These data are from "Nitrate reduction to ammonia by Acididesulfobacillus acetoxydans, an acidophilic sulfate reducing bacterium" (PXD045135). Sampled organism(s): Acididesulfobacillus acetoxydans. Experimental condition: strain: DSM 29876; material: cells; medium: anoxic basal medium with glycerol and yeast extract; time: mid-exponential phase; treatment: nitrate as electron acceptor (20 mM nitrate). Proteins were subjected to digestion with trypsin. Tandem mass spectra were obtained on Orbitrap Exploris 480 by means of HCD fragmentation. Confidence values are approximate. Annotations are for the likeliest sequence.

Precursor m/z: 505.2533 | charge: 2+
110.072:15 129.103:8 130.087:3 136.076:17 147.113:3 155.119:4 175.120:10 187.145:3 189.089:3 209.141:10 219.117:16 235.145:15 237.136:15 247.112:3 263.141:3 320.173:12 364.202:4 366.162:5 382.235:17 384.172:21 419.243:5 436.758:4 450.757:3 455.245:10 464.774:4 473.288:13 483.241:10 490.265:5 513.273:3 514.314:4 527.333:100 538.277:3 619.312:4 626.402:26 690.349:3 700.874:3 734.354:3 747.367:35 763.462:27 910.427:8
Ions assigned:
  747.367 y7
  136.076 imm Y
  235.145 a2
  175.120 y1
  910.427 y8
  490.265 y4
  619.312 y5
  263.141 b2
  690.349 y6
Proposed peptides: {"VYGAELSDR": 0.99}
Modifications: none | Chemical formula: C43H68N12O16 | Matched intensity: 22% | From protein: tRNA modification GTPase MnmE (mnmE, A0A8S0XUX2) | Position in protein: 399-407 | Taxon: Acididesulfobacillus acetoxydans | Neutral mass: 1008.492 Da | Residues whose order the peaks leave open: L6-D8
Looks chimeric with: M[+15.9949]VHVPVVGR, charge 2, m/z 505.29; its peaks: b2 247.112, b3 384.172, b4 483.241, y5 527.333, y6 626.402, y7 763.462